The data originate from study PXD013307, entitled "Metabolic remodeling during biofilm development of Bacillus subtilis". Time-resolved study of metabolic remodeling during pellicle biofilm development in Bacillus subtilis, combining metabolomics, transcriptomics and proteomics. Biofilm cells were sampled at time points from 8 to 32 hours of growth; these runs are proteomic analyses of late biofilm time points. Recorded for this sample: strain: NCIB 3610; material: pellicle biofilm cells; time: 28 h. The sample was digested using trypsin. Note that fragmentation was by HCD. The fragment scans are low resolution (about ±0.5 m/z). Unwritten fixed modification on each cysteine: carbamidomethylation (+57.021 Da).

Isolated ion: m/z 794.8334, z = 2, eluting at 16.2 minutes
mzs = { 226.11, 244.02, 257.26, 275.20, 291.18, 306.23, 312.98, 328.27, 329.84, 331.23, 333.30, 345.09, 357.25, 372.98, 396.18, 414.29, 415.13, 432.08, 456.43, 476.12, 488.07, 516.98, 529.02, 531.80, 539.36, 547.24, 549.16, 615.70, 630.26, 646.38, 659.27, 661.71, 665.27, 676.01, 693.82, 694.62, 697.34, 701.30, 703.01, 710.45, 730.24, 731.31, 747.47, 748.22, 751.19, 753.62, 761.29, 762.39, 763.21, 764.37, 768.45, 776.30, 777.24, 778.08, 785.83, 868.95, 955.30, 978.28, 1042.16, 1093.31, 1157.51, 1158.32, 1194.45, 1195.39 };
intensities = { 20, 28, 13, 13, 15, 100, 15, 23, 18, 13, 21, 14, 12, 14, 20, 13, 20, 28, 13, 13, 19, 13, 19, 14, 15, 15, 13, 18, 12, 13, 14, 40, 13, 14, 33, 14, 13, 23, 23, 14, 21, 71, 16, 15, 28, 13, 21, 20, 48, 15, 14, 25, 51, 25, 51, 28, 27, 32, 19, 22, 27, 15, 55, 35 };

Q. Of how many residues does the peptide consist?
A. 14 residues in total.

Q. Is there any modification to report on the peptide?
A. Yes, this peptide carries oxidation on M10.

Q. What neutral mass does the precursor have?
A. Computed: 1587.652 Da. Method: (m/z − 1.00728) × 2.

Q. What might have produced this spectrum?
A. SDKTDSSTAM(+15.99)QDMR
Certainty: 99%

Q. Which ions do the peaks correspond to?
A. y2 at 306.23 | b3 at 331.23 | b4-H2O at 414.29 | b4-NH3 at 415.13 | b4 at 432.08 | b5 at 547.24 | y4 at 549.16 | y12++ at 693.82 | parent-H2O++ at 785.83 | y8 at 955.30 | y10 at 1157.51 | y10 iso1 at 1158.32

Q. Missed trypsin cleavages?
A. 1; cleavage was missed after K3.

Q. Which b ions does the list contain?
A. b3, b4 and b5.

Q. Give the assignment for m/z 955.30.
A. m/z 955.30 is assigned as y8, that is, the last 8 residues (STAMQDMR), charge 1+.

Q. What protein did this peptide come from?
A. Uncharacterized protein YtxH (ytxH, P40780), residues 101 to 114.